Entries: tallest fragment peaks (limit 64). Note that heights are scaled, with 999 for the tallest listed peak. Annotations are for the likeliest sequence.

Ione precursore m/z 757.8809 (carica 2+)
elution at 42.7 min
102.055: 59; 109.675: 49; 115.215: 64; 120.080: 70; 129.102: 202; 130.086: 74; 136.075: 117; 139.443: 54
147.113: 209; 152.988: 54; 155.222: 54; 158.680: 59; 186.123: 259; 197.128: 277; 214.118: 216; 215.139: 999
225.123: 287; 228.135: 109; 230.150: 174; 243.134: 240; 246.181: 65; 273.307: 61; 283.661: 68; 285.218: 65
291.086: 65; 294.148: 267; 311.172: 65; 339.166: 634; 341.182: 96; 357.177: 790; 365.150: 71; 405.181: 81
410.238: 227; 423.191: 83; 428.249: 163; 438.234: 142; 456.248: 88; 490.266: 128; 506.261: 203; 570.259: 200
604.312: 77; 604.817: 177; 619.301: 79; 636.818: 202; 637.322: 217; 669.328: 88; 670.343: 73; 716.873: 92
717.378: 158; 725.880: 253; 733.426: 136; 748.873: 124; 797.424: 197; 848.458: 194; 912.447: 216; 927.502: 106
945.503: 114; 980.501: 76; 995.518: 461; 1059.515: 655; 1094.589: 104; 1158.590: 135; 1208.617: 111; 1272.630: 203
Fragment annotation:
147.11,y(1) +K
294.15,y(2) +M[+15.9949]
423.19,y(3) +E
570.26,y(4) +F
669.33,y(5) +V
797.42,y(6) +K
912.45,y(7) +D
1059.52,y(8) +F
1158.59,y(9) +V
1272.63,y(10) +N
636.82,y(10)++
243.13,b(2) +EI
357.18,b(3) +N
456.25,b(4) +V
945.50,b(8)
129.10,y(1)-H2O
130.09,y(1)-NH3
230.15,y(2)-CH4SO
405.18,y(3)-H2O
506.26,y(4)-CH4SO
733.43,y(6)-CH4SO
995.52,y(8)-CH4SO
1094.59,y(9)-CH4SO
604.82,y(10)-CH4SO++
225.12,b(2)-H2O
339.17,b(3)-H2O
438.23,b(4)-H2O
927.50,b(8)-H2O
102.06,a(1)
215.14,a(2)
428.25,a(4)
725.88,precursor-CH4SO++
748.87,precursor-H2O++
186.12,NV-CO internal
214.12,NV internal
228.14,IN internal
490.27,VFDK internal
120.08,immonium F
637.32,y(10)++ iso1
Peptide call: EINVFDKVFEM[+15.9949]K
Estimated probability: 99%
Modifications: oxidation on M11
Molecular formula: C69H107N15O21S
Calculated mass: 1513.7487 Da
Mass error: -0.9 ppm
Bonds covered: 10 of 11
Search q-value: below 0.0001
Measured neutral mass: 1513.747 Da
Stretches of unproven order: E1-I2

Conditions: organism=Prevotella intermedia ATCC 25611 = DSM 20706. The enzyme used for digestion was trypsin. Acquisition was done on Orbitrap Fusion Lumos.